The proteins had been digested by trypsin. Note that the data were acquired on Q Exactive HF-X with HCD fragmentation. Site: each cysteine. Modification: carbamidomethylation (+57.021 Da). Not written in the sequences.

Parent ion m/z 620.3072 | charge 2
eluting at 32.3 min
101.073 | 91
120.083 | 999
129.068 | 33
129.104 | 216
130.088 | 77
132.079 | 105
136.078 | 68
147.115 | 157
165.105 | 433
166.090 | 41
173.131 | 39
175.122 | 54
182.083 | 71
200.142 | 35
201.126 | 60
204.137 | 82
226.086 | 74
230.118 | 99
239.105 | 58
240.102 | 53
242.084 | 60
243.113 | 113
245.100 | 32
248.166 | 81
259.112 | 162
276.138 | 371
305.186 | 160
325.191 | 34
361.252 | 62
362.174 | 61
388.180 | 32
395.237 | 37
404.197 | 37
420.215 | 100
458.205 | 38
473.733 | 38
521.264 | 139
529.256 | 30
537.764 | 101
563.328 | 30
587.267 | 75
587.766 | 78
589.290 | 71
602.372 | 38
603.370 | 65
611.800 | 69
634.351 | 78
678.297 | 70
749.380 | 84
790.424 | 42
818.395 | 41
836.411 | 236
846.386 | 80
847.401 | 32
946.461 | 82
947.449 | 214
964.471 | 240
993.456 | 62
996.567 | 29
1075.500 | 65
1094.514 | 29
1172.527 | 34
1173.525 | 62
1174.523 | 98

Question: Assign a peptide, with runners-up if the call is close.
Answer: FQQSDLTDTGK
How sure: 99%

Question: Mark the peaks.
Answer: 101.073 [immonium Q]; 120.083 [immonium F]; 129.104 [y1-18]; 130.088 [y1-17]; 147.115 [y1]; 204.137 [y2]; 259.112 [b2-17]; 276.138 [b2]; 305.186 [y3]; 404.197 [b3]; 420.215 [y4]; 473.733 [y9-18^2+]; 521.264 [y5]; 537.764 [y10-18^2+]; 634.351 [y6]; 749.380 [y7]; 818.395 [y8-18]; 836.411 [y8]; 946.461 [y9-18]; 947.449 [y9-17]; 964.471 [y9]; 1075.500 [y10-17]

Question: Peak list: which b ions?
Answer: b2 and b3.

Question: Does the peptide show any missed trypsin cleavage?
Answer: No site was missed.